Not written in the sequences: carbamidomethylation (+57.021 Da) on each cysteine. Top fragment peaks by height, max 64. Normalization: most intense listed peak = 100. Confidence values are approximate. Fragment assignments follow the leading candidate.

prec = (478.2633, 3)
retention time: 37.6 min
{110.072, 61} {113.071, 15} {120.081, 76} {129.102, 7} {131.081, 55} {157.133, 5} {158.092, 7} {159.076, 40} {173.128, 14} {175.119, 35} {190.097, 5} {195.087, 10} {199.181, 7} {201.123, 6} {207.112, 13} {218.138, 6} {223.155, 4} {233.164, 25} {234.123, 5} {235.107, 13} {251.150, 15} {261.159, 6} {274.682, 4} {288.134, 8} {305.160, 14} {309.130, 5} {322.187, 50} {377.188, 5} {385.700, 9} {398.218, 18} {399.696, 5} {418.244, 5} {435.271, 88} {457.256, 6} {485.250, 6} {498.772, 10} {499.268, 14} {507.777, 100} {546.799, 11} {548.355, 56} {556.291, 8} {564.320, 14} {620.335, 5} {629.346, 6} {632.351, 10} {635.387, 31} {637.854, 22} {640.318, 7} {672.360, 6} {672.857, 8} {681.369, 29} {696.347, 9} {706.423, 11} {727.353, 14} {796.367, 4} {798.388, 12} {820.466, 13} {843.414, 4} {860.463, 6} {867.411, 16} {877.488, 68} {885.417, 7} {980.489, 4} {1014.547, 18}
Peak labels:
110.072: H immonium
120.081: F immonium
131.081: a2
158.092: y1-NH3
159.076: b2
173.128: int(SL-CO)
175.119: y1
195.087: int(HG)
201.123: int(SL)
207.112: int(SF-CO)
218.138: y3^2
223.155: int(LH-CO)
233.164: int(FL-CO)
235.107: int(SF)
251.150: int(LH)
261.159: int(FL)
274.682: y4^2
288.134: b3-H2O
305.160: y2-NH3
309.130: int(HGN)
322.187: y2
398.218: int(FLH)
399.696: b8^2
418.244: y3-NH3
435.271: y3
485.250: int(SFLH)
498.772: y9-H2O^2
499.268: y9-NH3^2
507.777: y9^2
548.355: y4
556.291: b5
564.320: y10^2
629.346: y11-NH3^2
635.387: y5
637.854: y11^2
672.360: y12-H2O^2
672.857: y12-NH3^2
681.369: y12^2
706.423: y6
727.353: b7
798.388: b8
820.466: y7
860.463: y8-NH3
867.411: b9-H2O
877.488: y8
885.417: b9
980.489: b10-H2O
1014.547: y9
Rank 1: ASFLHGNASLLFR
Certainty: near certain
Alternatives: none
Mass error: +4.0 ppm; Share of listed intensity explained: 90%; Neutral mass: 1431.768 Da

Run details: The sample material stems from Homo sapiens. Sample conditions: strain: HUVEC; material: endothelial cell lysate immunoprecipitate; genotype: p130Cas 15F mutant overexpression; treatment: VEGF; time: 30 min; extract: p130Cas IP; method: nanoLC-MS/MS Q Exactive, label-free DDA. The experiment used HCD for fragmentation.